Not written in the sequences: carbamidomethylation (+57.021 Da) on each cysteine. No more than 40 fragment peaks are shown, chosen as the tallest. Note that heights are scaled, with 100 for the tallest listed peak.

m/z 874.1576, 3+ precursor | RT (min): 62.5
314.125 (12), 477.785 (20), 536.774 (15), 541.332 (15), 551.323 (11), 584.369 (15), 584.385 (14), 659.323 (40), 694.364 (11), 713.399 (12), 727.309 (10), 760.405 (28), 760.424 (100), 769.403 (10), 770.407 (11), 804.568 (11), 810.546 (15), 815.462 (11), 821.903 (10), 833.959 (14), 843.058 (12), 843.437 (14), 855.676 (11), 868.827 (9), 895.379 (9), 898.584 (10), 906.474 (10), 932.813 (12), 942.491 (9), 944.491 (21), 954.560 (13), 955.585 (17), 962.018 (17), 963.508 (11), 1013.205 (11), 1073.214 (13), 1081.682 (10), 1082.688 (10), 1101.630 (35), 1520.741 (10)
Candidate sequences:
* KITEILQQFPPEDPSSLIPVLQK (strong, 90%)
Molecular formula: C121H198N28O36; Theoretical neutral mass: 2619.4524 Da; Cleavages seen: 6 of 22; Protein: NADH-quinone oxidoreductase subunit NuoE (NEF87_001207, A0ABY6HPU9); Taxon: Candidatus Lokiarchaeum; Measured neutral mass: 2619.451 Da; Order not fixed by the main ion series: K1-L6, P10-D13, P14-S16, P19-K23
Ions assigned: {"584.37": "y5", "810.55": "y7", "541.33": "y10^2", "760.42": "y14^2", "833.96": "y15^2", "962.02": "y17^2", "954.56": "b8", "477.79": "b8^2", "1101.63": "b9", "551.32": "b9^2", "770.41": "b13^2"}

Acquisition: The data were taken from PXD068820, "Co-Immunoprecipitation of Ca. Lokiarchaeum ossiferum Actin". Sample species: Candidatus Lokiarchaeum ossiferum. Experimental condition: material: formaldehyde-crosslinked cell lysate; treatment: IgG beads (control); extract: immunoprecipitation, on-bead digest. Digestion of the proteins employed trypsin. Data were collected on timsTOF HT.